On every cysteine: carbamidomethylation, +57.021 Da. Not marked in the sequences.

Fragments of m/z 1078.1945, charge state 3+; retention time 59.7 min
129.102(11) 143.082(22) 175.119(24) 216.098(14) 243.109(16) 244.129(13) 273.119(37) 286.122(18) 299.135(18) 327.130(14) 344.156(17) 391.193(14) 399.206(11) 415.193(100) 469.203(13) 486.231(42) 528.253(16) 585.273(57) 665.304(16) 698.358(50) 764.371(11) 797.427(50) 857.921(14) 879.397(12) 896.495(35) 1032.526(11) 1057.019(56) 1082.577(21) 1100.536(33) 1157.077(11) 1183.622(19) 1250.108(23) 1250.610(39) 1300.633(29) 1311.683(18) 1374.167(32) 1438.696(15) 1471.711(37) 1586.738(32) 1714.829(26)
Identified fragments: 175.119 (y1); 391.193 (y3); 528.253 (y4); 585.273 (y5); 698.358 (y6); 797.427 (y7); 896.495 (y8); 1082.577 (y9); 1183.622 (y10); 1311.683 (y12); 1471.711 (y13); 1586.738 (y14); 1714.829 (y15); 857.921 (y15++); 1057.019 (y19++); 1100.536 (y20++); 1157.077 (y21++); 1250.108 (y23++); 1300.633 (y24++); 1374.167 (y25++); 143.082 (b1); 244.129 (b2); 415.193 (b4); 486.231 (b5); 469.203 (b5-NH3); 216.098 (int(TN)); 243.109 (int(NGA)); 273.119 (int(TNG)); 286.122 (int(PGM)); 344.156 (int(TNGA)); 399.206 (int(PGMI)); 1250.610 (y23++ 13C)
Suggested sequence: [Carbamyl]-VTNGAFTGEISPGMIKDCGATWVVLGHSER
Assignment confidence: almost certain
Modified residues: carbamylation on the N-terminus; Molecular formula: C139H218N40O45S2; Calculated mass: 3231.5441 Da; Precursor error: +5.4 ppm; Intensity explained: 90%

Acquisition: Species: Homo sapiens. Sample conditions: clinical group: histologically normal; time: fetal; material: testis; extract: basic reversed-phase peptide fractionation; method: basic reversed-phase fractionation, LTQ Orbitrap Elite; fraction: 19. Cleavage enzyme: trypsin. Which fragmentation method? HCD.